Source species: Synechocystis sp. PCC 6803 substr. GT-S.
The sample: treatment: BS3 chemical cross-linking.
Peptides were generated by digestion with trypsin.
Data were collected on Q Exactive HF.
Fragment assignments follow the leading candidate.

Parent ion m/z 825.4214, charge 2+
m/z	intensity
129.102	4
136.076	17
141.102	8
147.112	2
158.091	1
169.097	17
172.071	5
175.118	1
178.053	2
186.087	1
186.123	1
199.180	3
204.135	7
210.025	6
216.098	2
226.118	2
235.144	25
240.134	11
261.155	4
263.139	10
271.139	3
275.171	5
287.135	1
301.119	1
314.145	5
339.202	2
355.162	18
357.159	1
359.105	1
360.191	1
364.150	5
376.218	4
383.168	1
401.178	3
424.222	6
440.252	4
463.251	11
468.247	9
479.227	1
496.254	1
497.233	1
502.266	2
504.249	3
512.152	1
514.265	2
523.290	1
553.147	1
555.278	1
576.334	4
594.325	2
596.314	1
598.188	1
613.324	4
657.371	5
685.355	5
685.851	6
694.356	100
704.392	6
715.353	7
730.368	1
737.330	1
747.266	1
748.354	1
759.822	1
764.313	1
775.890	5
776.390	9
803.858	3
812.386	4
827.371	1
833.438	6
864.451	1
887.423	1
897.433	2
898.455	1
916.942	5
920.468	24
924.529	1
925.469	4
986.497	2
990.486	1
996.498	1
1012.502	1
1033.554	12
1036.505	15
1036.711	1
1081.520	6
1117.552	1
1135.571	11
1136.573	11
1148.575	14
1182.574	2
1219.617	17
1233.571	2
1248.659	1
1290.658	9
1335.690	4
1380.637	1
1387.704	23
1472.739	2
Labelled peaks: y1 +K (147.11) | y2 +G (204.14) | y3 +A (275.17) | y4 +T (376.22) | y5 +S (463.25) | y6 +I (576.33) | y7 +Q (704.39) | y8 +E (833.44) | y9 +S (920.47) | y10 +L (1033.55) | y11 +D (1148.58) | y12 +A (1219.62) | y13 +A (1290.66) | y14 +P (1387.70) | y14++ (694.36) | y15++ +Y (775.89) | b2 +VY (263.14) | b3 +P (360.19) | b5 +AA (502.27) | b7 +DL (730.37) | y1-H2O (129.10) | y2-H2O (186.12) | y14-H2O++ (685.36) | y14-NH3++ (685.85) | a2 (235.14) | int(PA-CO) (141.10) | int(PA) (169.10) | int(PAA) (240.13) | int(PAAD) (355.16) | int(PAADL) (468.25) | int(PAADLS) (555.28) | immonium Y (136.08) | y15++ M+1 (776.39)
Leading candidate: VYPAADLSEQISTAGK, 99%
Modified residues: none
Precursor mass error: -1.6 ppm
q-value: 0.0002
Protein: Glycogen phosphorylase (glgP, P73511)
Taxon: Synechocystis sp.
Precursor neutral mass: 1648.828 Da
Residues the ladder does not order: none